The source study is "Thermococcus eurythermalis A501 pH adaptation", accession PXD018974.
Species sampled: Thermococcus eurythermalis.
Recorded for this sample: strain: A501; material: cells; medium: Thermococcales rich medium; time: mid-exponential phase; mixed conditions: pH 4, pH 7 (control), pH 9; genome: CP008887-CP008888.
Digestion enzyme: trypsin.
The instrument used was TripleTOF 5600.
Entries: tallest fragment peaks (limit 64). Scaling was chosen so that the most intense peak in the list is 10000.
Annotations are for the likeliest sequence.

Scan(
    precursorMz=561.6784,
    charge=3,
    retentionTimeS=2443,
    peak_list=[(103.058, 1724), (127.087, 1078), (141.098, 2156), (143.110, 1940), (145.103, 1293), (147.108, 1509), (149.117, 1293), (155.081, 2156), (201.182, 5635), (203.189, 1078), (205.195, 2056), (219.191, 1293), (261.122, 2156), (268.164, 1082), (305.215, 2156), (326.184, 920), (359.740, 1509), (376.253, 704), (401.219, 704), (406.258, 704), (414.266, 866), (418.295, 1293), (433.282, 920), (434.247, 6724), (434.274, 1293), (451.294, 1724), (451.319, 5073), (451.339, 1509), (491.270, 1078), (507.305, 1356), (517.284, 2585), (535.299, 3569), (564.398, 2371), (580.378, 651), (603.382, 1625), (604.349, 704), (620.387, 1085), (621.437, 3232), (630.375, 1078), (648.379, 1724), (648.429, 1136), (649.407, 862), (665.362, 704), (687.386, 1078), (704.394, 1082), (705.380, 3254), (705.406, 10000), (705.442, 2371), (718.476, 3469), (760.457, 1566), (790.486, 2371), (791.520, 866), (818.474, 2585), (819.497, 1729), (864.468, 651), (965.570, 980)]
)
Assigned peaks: 127.087 is int PG-CO, 155.081 is int PG, 268.164 is int PGI, 305.215 is whole tag, 359.740 is y4^2+, 406.258 is a1, 433.282 is y5^2+, 434.247 is b1, 451.319 is y1, 507.305 is a2, 517.284 is b2-H2O, 535.299 is b2, 564.398 is y2, 620.387 is a3, 621.437 is y3, 630.375 is b3-H2O, 648.379 is b3, 687.386 is b4-H2O, 705.406 is b4, 718.476 is y4, 790.486 is a5, 818.474 is b5, 965.570 is b6
Putative peptide: [+304.2054]-ETLGIFPGIK[+304.2054] (99%)
Chemical formula: C65[13C]14H131N17[15N]2O20; Precursor error: -5.6 ppm; Matched intensity: 54%; Protein match: DUF530 domain-containing protein (TEU_10540, A0A097QWB0); Location: 283-292; Taxon: Thermococcus eurythermalis